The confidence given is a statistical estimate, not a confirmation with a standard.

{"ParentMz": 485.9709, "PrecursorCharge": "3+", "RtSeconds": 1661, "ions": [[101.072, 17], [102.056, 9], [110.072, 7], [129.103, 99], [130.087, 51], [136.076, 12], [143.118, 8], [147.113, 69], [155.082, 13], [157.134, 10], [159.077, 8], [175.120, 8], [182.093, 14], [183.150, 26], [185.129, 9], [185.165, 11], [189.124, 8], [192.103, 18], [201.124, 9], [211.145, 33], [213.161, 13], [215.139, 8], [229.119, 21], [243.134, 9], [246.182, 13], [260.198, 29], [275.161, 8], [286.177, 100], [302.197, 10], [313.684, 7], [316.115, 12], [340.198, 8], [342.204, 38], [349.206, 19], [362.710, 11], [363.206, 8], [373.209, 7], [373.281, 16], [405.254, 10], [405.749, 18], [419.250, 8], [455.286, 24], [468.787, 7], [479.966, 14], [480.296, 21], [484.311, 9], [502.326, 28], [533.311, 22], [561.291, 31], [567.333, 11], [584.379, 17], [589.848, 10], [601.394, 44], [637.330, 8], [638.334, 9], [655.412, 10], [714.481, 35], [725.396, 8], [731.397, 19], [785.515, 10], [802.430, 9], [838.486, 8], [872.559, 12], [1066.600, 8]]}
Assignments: {"y1 +K": 147.113, "y2 +L": 260.198, "y3 +L": 373.281, "y4 +E": 502.326, "y5 +V": 601.394, "y6 +L": 714.481, "y7 +A": 785.515, "y8 +S": 872.559, "y1-H2O": 129.103, "y1-NH3": 130.087, "y4-H2O": 484.311, "y12-H2O 2+": 655.412, "b2-H2O": 182.093, "b5-NH3": 567.333, "b7-NH3": 725.396, "b7-H2O 2+": 362.710, "b7-NH3 2+": 363.206, "b8-NH3": 838.486, "b8-H2O 2+": 419.250, "b9-H2O 2+": 468.787, "b10-NH3": 1066.600, "b10-H2O 2+": 533.311, "b11-H2O 2+": 589.848, "a1": 101.072, "p-H2O 3+": 479.966, "p-NH3 3+": 480.296, "int(AL-CO)": 157.134, "int(SA)": 159.077, "int(AL)": 185.129, "int(LV-CO)": 185.165, "int(VE-CO)": 201.124, "int(LV)": 213.161, "int(EL-CO)": 215.139, "int(VE)": 229.119, "int(EL)": 243.134, "int(LVE)": 342.204, "int(LVEL)": 455.286, "E immonium": 102.056}
Interpretation: QAKKQSALVELLK
Confidence in the match: almost certain
Modifications: none; Chemical formula: C65H118N18O19; Calculated mass: 1454.8821 Da; Intensity explained: 63%; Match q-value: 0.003; Precursor neutral mass: 1454.891 Da; Order taken from the database: Q1-Q5

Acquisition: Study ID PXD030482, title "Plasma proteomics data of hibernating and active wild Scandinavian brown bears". Sample organism: Ursus arctos arctos. The sample: material: blood plasma (EDTA); extract: 50K MWCO filter permeate. Protease used: trypsin. Spectra from Q Exactive HF, fragmentation method HCD.